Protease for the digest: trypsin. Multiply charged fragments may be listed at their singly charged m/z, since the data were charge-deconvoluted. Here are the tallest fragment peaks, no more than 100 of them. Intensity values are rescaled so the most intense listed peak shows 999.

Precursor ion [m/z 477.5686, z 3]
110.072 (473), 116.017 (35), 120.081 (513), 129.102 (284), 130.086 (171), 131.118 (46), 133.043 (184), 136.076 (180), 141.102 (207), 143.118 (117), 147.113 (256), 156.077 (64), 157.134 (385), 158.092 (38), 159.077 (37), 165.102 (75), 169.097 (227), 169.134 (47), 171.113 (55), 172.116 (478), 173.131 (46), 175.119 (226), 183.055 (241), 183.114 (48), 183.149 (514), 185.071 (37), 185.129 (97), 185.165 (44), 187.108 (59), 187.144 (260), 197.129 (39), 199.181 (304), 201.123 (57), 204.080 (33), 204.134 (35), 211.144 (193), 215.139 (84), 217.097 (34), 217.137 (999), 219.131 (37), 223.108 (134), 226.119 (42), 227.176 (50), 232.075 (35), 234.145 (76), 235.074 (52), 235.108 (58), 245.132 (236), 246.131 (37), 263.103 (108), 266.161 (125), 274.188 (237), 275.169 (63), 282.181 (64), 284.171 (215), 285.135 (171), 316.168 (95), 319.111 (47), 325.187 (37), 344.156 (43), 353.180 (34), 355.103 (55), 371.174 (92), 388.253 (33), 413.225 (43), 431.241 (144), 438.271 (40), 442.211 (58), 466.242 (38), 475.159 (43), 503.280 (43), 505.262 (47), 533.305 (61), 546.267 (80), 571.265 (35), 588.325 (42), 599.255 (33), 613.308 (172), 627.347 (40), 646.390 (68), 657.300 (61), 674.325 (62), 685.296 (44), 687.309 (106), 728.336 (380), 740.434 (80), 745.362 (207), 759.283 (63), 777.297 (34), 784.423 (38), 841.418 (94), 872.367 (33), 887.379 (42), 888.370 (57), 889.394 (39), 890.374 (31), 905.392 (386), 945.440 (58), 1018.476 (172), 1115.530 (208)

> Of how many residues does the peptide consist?
Residues: 12.

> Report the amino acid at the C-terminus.
Lysine, i.e. K.

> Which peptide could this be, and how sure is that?
MLAPLC(cam)AQDFHK 99%

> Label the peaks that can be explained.
- 110.07: H immonium
- 120.08: F immonium
- 129.10: y1-H2O
- 130.09: y1-NH3
- 133.04: C(cam) immonium
- 147.11: y1
- 217.14: a2
- 245.13: b2
- 266.16: y2-H2O
- 282.18: int. LAP
- 284.17: y2
- 316.17: b3
- 371.17: int. PLC(cam)
- 413.23: b4
- 431.24: y3
- 442.21: int. APLC(cam)
- 475.16: int. C(cam)AQD
- 546.27: y4
- 657.30: y5-NH3
- 674.33: y5
- 685.30: int. PLC(cam)AQD
- 728.34: y6-NH3
- 745.36: y6
- 887.38: y7-H2O
- 888.37: y7-NH3
- 905.39: y7
- 1018.48: y8
- 1115.53: y9

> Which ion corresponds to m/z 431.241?
The ion observed at m/z 431.241 is y3. It represents the last 3 residues (FHK), charge 1+.

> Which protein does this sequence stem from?
Ig-like and fibronectin type-III domain-containing protein 1 isoform X1 (LOC118271670, A0A9R0ELV8, Spodoptera frugiperda), residues 669 to 680 (shared; other genes: 2).

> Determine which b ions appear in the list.
b2, b3 and b4.